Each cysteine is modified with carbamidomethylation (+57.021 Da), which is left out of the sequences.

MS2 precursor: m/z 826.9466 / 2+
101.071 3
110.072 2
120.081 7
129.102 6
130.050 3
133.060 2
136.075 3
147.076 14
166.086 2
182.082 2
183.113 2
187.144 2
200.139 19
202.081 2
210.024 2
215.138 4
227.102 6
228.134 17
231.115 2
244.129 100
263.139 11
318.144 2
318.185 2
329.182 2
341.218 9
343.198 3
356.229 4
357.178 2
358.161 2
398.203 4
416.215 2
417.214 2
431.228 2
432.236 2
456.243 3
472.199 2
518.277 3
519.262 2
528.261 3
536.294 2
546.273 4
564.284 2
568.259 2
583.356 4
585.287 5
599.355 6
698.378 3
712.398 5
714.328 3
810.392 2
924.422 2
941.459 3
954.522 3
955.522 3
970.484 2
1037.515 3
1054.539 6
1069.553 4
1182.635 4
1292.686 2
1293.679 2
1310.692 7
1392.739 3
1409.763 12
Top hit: NLLDEIENIKQVPQ (prob. 99%)
Formula: C72H121N19O25 | Theoretical neutral mass: 1651.8781 Da | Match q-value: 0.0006 | From protein: Exocyst complex component 4 (EXOC4, Q96A65) | Taxon: Homo sapiens | Termini: one end was not made by the enzyme
Marked peaks: immonium Q at 101.071 | y1-NH3 at 130.050 | y1 at 147.076 | a2 at 200.139 | y2-NH3 at 227.102 | b2 at 228.134 | y2 at 244.129 | b3 at 341.218 | y3 at 343.198 | internal-NIK at 356.229 | internal-IEN at 357.178 | internal-LDE at 358.161 | b4 at 456.243 | b5-NH3 at 568.259 | b5 at 585.287 | y5 at 599.355 | b6 at 698.378 | b7-NH3 at 810.392 | b8-NH3 at 924.422 | b8 at 941.459 | y8 at 955.522 | b9-NH3 at 1037.515 | b9 at 1054.539 | b10 at 1182.635 | b11-H2O at 1292.686 | b11-H2O+i at 1293.679 | b11 at 1310.692 | b12-NH3 at 1392.739 | b12 at 1409.763

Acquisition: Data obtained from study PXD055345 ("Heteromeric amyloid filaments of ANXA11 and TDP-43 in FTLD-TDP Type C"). The sample analysed here came from Homo sapiens. Conditions of this sample: material: prefrontal cortex, sarkosyl-insoluble filament extract; clinical group: FTLD-TDP type C; extract: sarkosyl-insoluble, chymotrypsin digest; fraction: 4. Cleavage enzyme: chymotrypsin. Measured on Q Exactive Plus (HCD).